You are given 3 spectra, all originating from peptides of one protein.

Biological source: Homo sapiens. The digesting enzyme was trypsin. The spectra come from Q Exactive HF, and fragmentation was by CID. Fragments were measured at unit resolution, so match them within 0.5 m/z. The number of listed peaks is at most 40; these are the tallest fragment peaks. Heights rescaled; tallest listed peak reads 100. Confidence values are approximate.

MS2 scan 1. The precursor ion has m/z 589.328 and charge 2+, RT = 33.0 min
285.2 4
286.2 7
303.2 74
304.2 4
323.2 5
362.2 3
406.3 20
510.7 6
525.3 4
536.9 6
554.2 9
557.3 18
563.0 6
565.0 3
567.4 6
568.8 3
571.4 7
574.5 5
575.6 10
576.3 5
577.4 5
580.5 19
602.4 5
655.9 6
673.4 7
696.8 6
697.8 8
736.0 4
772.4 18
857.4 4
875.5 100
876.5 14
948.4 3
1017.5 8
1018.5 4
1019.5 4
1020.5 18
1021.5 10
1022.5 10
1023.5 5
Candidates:
1. (+304.21)-TPVASDQR (confidence 95%)
Peak identities: y2-H2O+ (285.2) | y2-NH3+ (286.2) | y2+ (303.2) | b1+ (406.3) | a3+ (574.5) | y5+ (576.3) | precursor-H2O++ (580.5) | b3+ (602.4) | b4+ (673.4) | y7+ (772.4) | b6-H2O+ (857.4) | b6+ (875.5) | b6+ isotope (876.5)

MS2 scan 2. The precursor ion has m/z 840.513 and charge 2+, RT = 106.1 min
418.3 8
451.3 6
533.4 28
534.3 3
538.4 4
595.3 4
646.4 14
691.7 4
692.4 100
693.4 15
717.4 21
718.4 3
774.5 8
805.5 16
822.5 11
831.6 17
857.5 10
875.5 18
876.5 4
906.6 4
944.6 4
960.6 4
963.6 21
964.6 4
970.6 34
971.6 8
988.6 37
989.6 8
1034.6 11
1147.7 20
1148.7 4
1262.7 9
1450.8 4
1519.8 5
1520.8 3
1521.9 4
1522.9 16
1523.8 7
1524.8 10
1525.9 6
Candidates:
1. (+304.21)-LDLAGTLPGSK(+304.21) (confidence 99%)
Peak identities: b1+ (418.3) | y1+ (451.3) | b2+ (533.4) | b2+ isotope (534.3) | y2+ (538.4) | y3+ (595.3) | b3+ (646.4) | y4+ (692.4) | y4+ isotope (693.4) | b4+ (717.4) | b4+ isotope (718.4) | b5+ (774.5) | y5+ (805.5) | precursor-H2O++ (831.6) | b6-H2O+ (857.5) | b6+ (875.5) | b6+ isotope (876.5) | y6+ (906.6) | a7+ (960.6) | y7+ (963.6) | y7+ isotope (964.6) | b7-H2O+ (970.6) | b7-H2O+ isotope (971.6) | b7+ (988.6) | b7+ isotope (989.6) | y8+ (1034.6) | y9+ (1147.7) | y9+ isotope (1148.7) | y10+ (1262.7)

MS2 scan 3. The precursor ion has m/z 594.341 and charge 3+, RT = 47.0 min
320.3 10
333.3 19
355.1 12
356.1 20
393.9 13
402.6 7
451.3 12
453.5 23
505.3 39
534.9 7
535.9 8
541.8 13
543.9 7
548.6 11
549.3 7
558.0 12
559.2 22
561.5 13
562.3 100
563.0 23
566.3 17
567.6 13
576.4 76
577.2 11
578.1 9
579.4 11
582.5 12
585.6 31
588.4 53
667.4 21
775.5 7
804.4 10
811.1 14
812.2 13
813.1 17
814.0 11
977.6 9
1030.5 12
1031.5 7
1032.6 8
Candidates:
1. (+304.21)-QLTQTTHTDK(+304.21) (confidence 99%)
Peak identities: y4++ (402.6) | y1+ (451.3) | y5++ (453.5) | b7++ (558.0) | y2+ (566.3) | y7++ (567.6) | precursor-H2O+++ (588.4) | y3+ (667.4) | b4+ (775.5) | y4+ (804.4) | b6+ (977.6)

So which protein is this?
Proliferation marker protein Ki-67 (MKI67, P46013).